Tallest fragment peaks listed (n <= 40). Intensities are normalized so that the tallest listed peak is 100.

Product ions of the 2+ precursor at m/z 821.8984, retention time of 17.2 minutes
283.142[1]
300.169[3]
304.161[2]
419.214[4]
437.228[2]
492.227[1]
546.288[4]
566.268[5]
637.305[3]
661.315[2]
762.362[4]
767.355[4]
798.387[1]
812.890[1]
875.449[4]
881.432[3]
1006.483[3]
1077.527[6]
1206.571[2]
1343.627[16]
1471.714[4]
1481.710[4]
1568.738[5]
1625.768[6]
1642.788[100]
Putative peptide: (+57.02)-NKHEAMITDLEER [favoured] or NK(+57.02)HEAMITDLEER [outside chance]
Protein match: Myosin-9 (Myh9, Q8VDD5) | Organism: Mus musculus | Measured neutral mass: 1641.782 Da
Fragment annotation for the first candidate: 1642.788 prec, 1343.627 y11, 1077.527 y9, 566.268 b4, 762.362 y6, 1471.714 y12, 875.449 y7, 546.288 y4, 419.214 b3-H2O, 1006.483 y8, 881.432 b7, 300.169 b2, 637.305 b5, 1206.571 y10, 437.228 b3, 661.315 y5, 304.161 y2, 812.890 prec-H2O^2+, 283.142 b2-NH3

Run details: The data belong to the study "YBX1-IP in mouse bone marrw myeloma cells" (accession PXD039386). Sample origin: Mus musculus. The digestion used trypsin. Acquisition: CID on Q Exactive HF.